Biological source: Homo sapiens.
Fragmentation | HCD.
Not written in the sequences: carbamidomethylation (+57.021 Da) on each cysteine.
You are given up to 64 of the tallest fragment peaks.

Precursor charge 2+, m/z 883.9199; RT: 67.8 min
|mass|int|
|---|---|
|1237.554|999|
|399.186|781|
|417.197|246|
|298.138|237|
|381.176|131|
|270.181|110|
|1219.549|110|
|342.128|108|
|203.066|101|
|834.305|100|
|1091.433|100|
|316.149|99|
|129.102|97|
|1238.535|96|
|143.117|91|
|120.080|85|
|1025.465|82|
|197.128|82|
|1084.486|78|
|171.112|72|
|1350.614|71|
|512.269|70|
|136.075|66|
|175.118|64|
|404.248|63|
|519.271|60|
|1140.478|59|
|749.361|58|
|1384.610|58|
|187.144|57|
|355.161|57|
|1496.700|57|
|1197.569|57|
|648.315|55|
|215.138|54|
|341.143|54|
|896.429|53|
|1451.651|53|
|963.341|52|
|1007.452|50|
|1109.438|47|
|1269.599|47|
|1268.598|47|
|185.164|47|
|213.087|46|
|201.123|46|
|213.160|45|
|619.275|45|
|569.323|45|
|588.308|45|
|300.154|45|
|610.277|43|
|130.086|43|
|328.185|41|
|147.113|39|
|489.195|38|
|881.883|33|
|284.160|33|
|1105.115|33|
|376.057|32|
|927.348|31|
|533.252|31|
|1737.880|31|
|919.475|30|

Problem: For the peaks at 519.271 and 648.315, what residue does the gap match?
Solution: Subtraction gives 129.044, which matches the residue mass of glutamate (E) (129.043).

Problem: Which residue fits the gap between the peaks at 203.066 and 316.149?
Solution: The two peaks differ by 113.083; this matches leucine or isoleucine (L/I), residue mass 113.084.

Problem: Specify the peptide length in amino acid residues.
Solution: 15 amino acid residues.

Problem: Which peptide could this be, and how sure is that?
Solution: DSLTIPDEFTEDEKK
Estimated probability: 99%

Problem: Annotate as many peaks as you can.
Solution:
120.080	immonium F
129.102	y1-H2O
130.086	y1-NH3
147.113	y1
187.144	internal LT-CO
197.128	internal LT-H2O
201.123	internal SL
203.066	b2
213.087	internal PD
215.138	internal LT
298.138	b3-H2O
316.149	b3
342.128	internal PDE
399.186	b4-H2O
404.248	y3
417.197	b4
489.195	internal PDEF
512.269	b5-H2O
519.271	y4
610.277	y10-H2O^2
619.275	y10^2
648.315	y5
749.361	y6
896.429	y7
1007.452	y8-H2O
1025.465	y8
1140.478	y9
1219.549	y10-H2O
1237.554	y10
1350.614	y11

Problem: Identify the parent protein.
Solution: Mitochondrial adenyl nucleotide antiporter SLC25A24 (SLC25A24, Q6NUK1), residues 176 to 190.